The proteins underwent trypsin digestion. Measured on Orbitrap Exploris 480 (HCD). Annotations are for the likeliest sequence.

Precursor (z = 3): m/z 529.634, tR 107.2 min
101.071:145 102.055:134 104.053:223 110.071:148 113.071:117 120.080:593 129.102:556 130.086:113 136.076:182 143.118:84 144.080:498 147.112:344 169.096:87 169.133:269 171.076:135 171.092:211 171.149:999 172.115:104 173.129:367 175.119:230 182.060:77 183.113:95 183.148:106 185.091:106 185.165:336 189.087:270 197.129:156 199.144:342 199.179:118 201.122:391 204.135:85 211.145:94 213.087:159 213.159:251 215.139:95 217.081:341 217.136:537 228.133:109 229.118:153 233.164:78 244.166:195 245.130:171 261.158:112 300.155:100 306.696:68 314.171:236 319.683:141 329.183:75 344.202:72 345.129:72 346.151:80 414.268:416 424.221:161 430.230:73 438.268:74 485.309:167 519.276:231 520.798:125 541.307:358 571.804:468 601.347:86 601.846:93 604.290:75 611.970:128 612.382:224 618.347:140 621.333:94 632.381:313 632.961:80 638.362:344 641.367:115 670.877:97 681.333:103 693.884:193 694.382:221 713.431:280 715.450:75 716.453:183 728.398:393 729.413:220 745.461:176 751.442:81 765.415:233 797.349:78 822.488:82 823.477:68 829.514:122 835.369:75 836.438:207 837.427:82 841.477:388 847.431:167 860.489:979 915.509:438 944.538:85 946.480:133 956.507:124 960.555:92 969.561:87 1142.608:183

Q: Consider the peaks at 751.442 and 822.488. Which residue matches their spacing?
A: Taking the difference yields 71.046, in agreement with alanine (A), residue mass 71.037.

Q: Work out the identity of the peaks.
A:
ion	m/z
y1 +K	147.112
y5	519.276
y6 +V	618.347
y7 +F	765.415
y8 +A	836.438
b5	541.307
b6 +P	638.362
b6++	319.683
b7 +L	751.442
b8 +A	822.488
b9 +F	969.561
y1-H2O	129.102
y1-NH3	130.086
y2-NH3	201.122
y4-H2O	430.230
b2-NH3++	120.080
b6-NH3	621.333
E immonium	102.055

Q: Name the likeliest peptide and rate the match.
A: RVGIDPLAFVAETAK
Estimated probability: 99%
Probable second peptide in the scan: VVDLFAPIGK (2+), giving b2 199.144, y2 204.135, b3 314.171, y4 414.268, y5 485.309, y7 745.461, y8 860.489